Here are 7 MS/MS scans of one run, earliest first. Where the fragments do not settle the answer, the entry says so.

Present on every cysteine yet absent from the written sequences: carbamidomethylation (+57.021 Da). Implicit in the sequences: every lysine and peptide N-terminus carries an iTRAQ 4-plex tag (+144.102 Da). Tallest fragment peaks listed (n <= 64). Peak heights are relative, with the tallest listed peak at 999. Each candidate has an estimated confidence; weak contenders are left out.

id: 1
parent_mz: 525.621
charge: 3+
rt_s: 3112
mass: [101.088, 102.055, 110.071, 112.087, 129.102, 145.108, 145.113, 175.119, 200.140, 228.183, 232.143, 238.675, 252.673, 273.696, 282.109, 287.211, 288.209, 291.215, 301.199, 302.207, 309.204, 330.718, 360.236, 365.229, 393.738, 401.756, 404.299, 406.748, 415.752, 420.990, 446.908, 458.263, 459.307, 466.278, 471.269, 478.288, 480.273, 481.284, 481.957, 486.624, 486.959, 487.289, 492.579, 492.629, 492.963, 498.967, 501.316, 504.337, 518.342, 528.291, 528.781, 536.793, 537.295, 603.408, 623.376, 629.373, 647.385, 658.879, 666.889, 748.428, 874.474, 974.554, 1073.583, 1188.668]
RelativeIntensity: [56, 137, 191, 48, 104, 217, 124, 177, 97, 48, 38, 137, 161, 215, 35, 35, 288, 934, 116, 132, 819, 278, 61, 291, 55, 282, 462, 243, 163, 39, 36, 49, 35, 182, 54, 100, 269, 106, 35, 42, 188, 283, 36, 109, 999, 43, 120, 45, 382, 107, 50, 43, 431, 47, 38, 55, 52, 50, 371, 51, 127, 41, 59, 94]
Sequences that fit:
1. SKVGS[+79.9663]TENIK [99%]
Matched intensity: 51% | Observed mass: 1573.841 Da | Order not shown by the fragments: none
Peaks accounted for: 291.215 = y1 +K; 404.299 = y2 +I; 518.342 = y3 +N; 647.385 = y4 +E; 748.428 = y5 +T; 232.143 = b1 +S; 504.337 = b2 +K; 252.673 = b2++; 603.408 = b3 +V; 302.207 = b3++; 330.718 = b4++ +G; 501.316 = y3-NH3; 629.373 = y4-H2O; 874.474 = y7-H3PO4; 623.376 = y9-H3PO4++; 365.229 = b5-H3PO4++; 415.752 = b6-H3PO4++; 480.273 = b7-H3PO4++; 1073.583 = b8-H3PO4; 537.295 = b8-H3PO4++; 492.963 = prec-H3PO4+++; 102.055 = imm(E); 145.108 = intact tag

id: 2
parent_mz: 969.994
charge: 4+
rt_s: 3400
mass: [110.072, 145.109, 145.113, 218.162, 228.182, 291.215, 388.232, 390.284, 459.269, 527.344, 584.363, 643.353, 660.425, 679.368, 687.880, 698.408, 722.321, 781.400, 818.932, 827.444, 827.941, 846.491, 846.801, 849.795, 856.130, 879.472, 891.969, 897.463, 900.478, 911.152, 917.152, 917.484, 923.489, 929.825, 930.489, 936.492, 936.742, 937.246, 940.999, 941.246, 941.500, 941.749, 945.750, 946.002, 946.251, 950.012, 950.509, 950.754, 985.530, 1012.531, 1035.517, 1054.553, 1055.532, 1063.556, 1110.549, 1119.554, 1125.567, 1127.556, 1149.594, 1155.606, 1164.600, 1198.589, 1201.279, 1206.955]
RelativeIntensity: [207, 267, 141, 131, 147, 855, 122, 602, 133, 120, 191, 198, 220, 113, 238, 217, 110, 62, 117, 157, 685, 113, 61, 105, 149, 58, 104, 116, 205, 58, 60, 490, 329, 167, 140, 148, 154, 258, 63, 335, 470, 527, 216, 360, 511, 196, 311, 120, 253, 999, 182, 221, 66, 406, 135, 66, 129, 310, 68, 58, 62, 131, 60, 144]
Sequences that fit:
1. TAAKGEATAERPGEAAVASS[+79.9663]PSKANGQENGHVK [90%]
2. TAAKGEATAERPGEAAVAS[+79.9663]SPSKANGQENGHVK [5%]
The peaks do not settle the modification site.
Matched intensity: 50% | Observed mass: 3875.947 Da | Order not shown by the fragments: T1-A3, G5-E6, T8-R11, P12-E14, S19-N25, G26-Q27
Peaks accounted for, assuming the first: 291.215 = y1 +K; 390.284 = y2 +V; 527.344 = y3 +H; 584.363 = y4 +G; 698.408 = y5 +N; 827.444 = y6 +E; 1012.531 = y8 +GQ; 1110.549 = y19++; 388.232 = b3 +TAA; 660.425 = b4 +K; 846.491 = b6 +GE; 459.269 = b7++ +A; 687.880 = b11++; 900.478 = b16++; 950.012 = b17++ +V; 985.530 = b18++ +A; 818.932 = y13-NH3++; 679.368 = b11-NH3++; 891.969 = b16-NH3++; 940.999 = b17-H2O++; 941.500 = b17-NH3++; 1063.556 = b20-H3PO4++; 1155.606 = b22-H3PO4++; 218.162 = a1; 110.072 = imm(H); 145.109 = intact tag; 950.509 = b17++ iso1

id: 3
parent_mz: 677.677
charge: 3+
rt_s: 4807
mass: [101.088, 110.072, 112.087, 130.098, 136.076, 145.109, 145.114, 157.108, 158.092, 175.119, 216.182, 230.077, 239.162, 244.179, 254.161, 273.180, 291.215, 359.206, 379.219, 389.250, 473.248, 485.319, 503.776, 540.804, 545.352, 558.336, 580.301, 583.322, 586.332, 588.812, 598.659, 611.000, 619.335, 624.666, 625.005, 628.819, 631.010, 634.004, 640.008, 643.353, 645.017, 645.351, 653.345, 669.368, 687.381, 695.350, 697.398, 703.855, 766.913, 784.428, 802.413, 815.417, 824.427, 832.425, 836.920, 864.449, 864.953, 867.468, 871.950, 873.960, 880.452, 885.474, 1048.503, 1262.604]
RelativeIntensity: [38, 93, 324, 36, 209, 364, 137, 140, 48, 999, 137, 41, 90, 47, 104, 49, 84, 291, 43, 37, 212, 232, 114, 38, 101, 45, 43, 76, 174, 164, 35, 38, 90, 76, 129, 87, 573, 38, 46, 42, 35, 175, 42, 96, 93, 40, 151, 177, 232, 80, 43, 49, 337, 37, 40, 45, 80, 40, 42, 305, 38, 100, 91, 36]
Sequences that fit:
1. VDNLTYRTS[+79.9663]PDTLRR [90%]
2. VDNLTYRT[+79.9663]SPDTLRR [10%]
The peaks do not settle the modification site.
Matched intensity: 48% | Observed mass: 2030.009 Da | Order not shown by the fragments: Y6-R7, T8-S9, P10-D11, T12-R14
Peaks accounted for, assuming the first: 175.119 = y1 +R; 545.352 = y4 +TLR; 273.180 = y4++; 379.219 = y6++ +PD; 836.920 = y13++; 244.179 = b1 +V; 359.206 = b2 +D; 473.248 = b3 +N; 586.332 = b4 +L; 687.381 = b5 +T; 503.776 = b7++ +YR; 157.108 = y1-H2O; 158.092 = y1-NH3; 643.353 = y5-NH3; 669.368 = b5-H2O; 588.812 = b9-H3PO4++; 216.182 = a1; 558.336 = a4; 645.017 = prec-H3PO4+++; 583.322 = internal PDTLR; 112.087 = imm(R-NH3); 136.076 = imm(Y); 145.109 = intact tag

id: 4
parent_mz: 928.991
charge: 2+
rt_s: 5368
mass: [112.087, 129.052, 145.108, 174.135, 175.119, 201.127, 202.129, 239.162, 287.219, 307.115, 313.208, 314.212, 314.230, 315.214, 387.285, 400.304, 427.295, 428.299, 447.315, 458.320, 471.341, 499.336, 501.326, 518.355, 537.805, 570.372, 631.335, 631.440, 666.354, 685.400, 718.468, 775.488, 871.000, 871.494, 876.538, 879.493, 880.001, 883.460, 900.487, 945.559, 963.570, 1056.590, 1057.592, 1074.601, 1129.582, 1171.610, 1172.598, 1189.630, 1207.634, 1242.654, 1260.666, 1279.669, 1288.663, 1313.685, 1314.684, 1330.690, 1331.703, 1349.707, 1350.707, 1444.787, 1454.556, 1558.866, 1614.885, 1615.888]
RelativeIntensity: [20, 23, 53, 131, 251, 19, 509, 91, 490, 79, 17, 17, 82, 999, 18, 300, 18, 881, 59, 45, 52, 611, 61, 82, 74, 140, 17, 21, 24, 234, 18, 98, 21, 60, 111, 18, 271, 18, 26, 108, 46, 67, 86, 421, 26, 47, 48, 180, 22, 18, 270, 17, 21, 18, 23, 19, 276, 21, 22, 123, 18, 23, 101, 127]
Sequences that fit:
1. GILAADES[+79.9663]TGSIAKR [98%]
Matched intensity: 84% | Observed mass: 1855.967 Da | Order not shown by the fragments: E7-S8
Peaks accounted for: 175.119 = y1 +R; 447.315 = y2 +K; 518.355 = y3 +A; 631.440 = y4 +I; 718.468 = y5 +S; 775.488 = y6 +G; 876.538 = y7 +T; 202.129 = b1 +G; 315.214 = b2 +I; 428.299 = b3 +L; 499.336 = b4 +A; 570.372 = b5 +A; 685.400 = b6 +D; 501.326 = y3-NH3; 945.559 = y8-H3PO4; 1074.601 = y9-H3PO4; 537.805 = y9-H3PO4++; 1189.630 = y10-H3PO4; 1260.666 = y11-H3PO4; 1331.703 = y12-H3PO4; 666.354 = y12-H3PO4++; 1444.787 = y13-H3PO4; 883.460 = b8-H3PO4; 174.135 = a1; 287.219 = a2; 400.304 = a3; 471.341 = a4; 880.001 = prec-H3PO4++; 112.087 = imm(R-NH3); 145.108 = intact tag

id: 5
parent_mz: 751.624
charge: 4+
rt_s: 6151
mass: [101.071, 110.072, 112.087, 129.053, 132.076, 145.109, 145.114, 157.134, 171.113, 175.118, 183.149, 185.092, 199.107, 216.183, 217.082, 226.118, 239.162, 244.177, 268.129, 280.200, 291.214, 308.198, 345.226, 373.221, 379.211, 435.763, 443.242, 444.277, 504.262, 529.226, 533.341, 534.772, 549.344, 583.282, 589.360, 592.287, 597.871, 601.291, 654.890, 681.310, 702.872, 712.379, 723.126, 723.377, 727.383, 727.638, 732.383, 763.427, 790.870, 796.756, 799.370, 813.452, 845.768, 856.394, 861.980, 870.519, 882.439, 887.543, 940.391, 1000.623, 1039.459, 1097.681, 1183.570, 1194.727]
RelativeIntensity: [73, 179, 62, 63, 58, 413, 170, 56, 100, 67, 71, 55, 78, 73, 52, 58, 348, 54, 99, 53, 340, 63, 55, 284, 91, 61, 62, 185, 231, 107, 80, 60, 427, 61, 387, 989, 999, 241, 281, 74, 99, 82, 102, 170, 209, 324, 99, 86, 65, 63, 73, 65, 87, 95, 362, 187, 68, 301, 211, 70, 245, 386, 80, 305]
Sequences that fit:
1. VEMPRQNS[+79.9663]DPTSENPPLPTRIEK [99%]
Matched intensity: 68% | Observed mass: 3002.467 Da | Order not shown by the fragments: P4-R5, N7-D9, T11-E13, P18-T19, I21-E22
Peaks accounted for: 291.214 = y1 +K; 533.341 = y3 +IE; 345.226 = y4++ +R; 887.543 = y6 +PT; 444.277 = y6++; 1000.623 = y7 +L; 1097.681 = y8 +P; 549.344 = y8++; 1194.727 = y9 +P; 597.871 = y9++; 654.890 = y10++ +N; 813.452 = y13++ +TSE; 861.980 = y14++ +P; 244.177 = b1 +V; 373.221 = b2 +E; 504.262 = b3 +M; 379.211 = b5++ +PR; 443.242 = b6++ +Q; 870.519 = y6-NH3; 435.763 = y6-NH3++; 589.360 = y9-NH3++; 534.772 = b8-H3PO4++; 1183.570 = b9-H3PO4; 592.287 = b9-H3PO4++; 799.370 = b13-H3PO4++; 856.394 = b14-H3PO4++; 216.183 = a1; 171.113 = internal PT-CO; 199.107 = internal PT; 217.082 = internal SE; 308.198 = internal PPL; 529.226 = internal PTSEN; 101.071 = imm(Q); 112.087 = imm(R-NH3); 145.109 = intact tag

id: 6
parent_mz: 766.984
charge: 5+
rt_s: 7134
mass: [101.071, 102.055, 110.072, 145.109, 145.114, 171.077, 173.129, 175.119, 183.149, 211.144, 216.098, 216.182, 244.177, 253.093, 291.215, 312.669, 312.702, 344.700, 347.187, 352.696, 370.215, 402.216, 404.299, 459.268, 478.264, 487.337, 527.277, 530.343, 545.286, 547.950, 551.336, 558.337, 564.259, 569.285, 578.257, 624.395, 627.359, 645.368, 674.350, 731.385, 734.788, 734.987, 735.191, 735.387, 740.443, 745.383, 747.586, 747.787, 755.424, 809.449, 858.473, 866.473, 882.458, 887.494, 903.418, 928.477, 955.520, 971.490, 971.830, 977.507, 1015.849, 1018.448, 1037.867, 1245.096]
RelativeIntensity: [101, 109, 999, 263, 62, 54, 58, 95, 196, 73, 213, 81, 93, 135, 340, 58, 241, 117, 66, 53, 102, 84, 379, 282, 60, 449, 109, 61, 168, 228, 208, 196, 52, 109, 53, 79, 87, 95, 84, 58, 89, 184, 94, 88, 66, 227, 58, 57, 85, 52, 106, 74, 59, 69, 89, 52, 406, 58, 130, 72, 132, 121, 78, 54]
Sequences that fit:
1. VSQVSLESLEKENVQS[+79.9663]PRYLEEDDHM[+15.9949]IK [75%]
2. VSQVSLESLEKENVQSPRY[+79.9663]LEEDDHM[+15.9949]IK [25%]
The peaks do not settle the modification site.
Observed mass: 3829.884 Da
Peaks accounted for, assuming the first: 291.215 = y1 +K; 404.299 = y2 +I; 551.336 = y3 +M[+15.9949]; 344.700 = y4++ +H; 402.216 = y5++ +D; 569.285 = y12+++; 244.177 = b1 +V; 459.268 = b3 +SQ; 558.337 = b4 +V; 645.368 = b5 +S; 887.494 = b7 +LE; 809.449 = b12++; 866.473 = b13++ +N; 971.830 = b22+++; 487.337 = y3-CH4SO; 624.395 = y4-CH4SO; 312.702 = y4-CH4SO++; 370.215 = y5-CH4SO++; 627.359 = b5-H2O; 740.443 = b6-H2O; 216.182 = a1; 530.343 = a4; 101.071 = imm(Q); 102.055 = imm(E); 110.072 = imm(H); 145.109 = intact tag

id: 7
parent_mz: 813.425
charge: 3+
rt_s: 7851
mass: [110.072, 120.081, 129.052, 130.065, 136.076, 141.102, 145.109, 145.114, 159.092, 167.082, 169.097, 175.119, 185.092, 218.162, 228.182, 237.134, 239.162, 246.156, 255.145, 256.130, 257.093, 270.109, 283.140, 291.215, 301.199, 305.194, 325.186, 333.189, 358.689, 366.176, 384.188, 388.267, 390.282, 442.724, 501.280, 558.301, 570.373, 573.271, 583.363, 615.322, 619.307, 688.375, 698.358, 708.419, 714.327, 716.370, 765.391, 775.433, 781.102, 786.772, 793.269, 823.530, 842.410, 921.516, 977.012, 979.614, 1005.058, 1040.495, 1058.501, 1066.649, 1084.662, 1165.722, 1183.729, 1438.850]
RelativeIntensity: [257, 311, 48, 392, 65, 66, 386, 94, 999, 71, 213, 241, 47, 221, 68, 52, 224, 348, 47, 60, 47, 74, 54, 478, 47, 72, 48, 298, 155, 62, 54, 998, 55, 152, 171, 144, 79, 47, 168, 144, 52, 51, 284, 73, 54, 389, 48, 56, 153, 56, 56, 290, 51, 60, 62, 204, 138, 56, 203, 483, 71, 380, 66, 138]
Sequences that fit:
1. TSPAGGTWSSVVSGVPRLS[+79.9663]PK [99%]
Matched intensity: 68% | Observed mass: 2437.253 Da | Order not shown by the fragments: P3-A4, W8-S19
Peaks accounted for: 291.215 = y1 +K; 388.267 = y2 +P; 246.156 = b1 +T; 333.189 = b2 +S; 501.280 = b4 +PA; 558.301 = b5 +G; 615.322 = b6 +G; 716.370 = b7 +T; 570.373 = y4-H3PO4; 823.530 = y6-H3PO4; 979.614 = y8-H3PO4; 1066.649 = y9-H3PO4; 1165.722 = y10-H3PO4; 583.363 = y10-H3PO4++; 1438.850 = y13-H3PO4; 698.358 = b7-H2O; 1058.501 = b10-H2O; 977.012 = b19-H3PO4++; 218.162 = a1; 305.194 = a2; 688.375 = a7; 141.102 = internal PA-CO; 167.082 = internal SP-H2O; 169.097 = internal PA; 185.092 = internal SP; 256.130 = internal SPA; 283.140 = internal PAGG; 384.188 = internal PAGGT; 159.092 = imm(W); 145.109 = intact tag

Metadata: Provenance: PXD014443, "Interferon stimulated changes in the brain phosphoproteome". Derived from Mus musculus. Sample conditions: material: primary astrocytes; extract: singly phosphorylated peptides; fraction: 2. The peptides come from proteins digested with trypsin. Spectra from Q Exactive.